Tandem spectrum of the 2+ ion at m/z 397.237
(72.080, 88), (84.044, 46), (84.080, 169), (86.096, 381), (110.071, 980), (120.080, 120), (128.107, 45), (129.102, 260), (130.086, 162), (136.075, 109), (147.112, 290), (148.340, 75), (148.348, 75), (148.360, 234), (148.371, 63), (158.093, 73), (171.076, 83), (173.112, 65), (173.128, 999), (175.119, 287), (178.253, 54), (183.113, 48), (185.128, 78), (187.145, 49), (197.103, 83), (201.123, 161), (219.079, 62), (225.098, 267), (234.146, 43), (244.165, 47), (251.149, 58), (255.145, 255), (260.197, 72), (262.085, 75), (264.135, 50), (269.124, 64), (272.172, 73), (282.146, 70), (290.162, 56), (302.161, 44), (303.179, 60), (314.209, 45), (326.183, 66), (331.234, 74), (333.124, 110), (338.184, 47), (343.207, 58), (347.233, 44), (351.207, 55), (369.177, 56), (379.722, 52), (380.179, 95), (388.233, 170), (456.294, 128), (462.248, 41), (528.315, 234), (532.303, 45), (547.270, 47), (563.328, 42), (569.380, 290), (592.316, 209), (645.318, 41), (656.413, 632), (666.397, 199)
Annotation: 175.12: y1+ +R, 272.17: y2+ +P, 343.21: y3+ +A, 456.29: y4+ +L, 569.38: y5+ +I, 656.41: y6+ +S, 225.10: b2+ +HS, 338.18: b3+ +I, 158.09: y1-NH3+, 255.15: y2-NH3+, 326.18: y3-NH3+, 197.10: a2+, 388.23: parent-H2O++, 173.13: internal-SI-CO, 183.11: internal-SI-H2O, 185.13: internal-LA, 201.12: internal-SI, 314.21: internal-SIL, 86.10: imm. L/I, 110.07: imm. H
Top hit: HSILAPR
Estimated probability: 99%
Molecular formula: C35H60N12O9 | Theoretical neutral mass: 792.4606 Da | Bonds covered: 6 of 6 | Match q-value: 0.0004 | Observed mass: 792.459 Da

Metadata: Conditions of this sample: organism: Saccharomyces cerevisiae. Proteins were digested with trypsin. How were the ions fragmented? By HCD.